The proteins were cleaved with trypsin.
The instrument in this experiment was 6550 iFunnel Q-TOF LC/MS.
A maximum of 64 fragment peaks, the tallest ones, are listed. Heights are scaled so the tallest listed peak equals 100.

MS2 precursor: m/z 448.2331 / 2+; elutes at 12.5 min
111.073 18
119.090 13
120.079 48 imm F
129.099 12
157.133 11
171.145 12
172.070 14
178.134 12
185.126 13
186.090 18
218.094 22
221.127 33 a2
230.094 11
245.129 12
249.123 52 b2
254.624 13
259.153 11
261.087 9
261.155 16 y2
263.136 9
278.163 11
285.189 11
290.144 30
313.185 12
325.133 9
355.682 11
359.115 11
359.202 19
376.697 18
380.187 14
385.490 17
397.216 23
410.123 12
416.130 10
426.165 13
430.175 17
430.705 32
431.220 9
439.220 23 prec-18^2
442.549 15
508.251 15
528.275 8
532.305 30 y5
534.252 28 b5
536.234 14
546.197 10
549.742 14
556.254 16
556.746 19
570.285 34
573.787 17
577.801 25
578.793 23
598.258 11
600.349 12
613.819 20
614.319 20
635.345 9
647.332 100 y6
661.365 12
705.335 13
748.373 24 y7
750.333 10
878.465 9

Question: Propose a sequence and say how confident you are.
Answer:
* FTDGITNK | good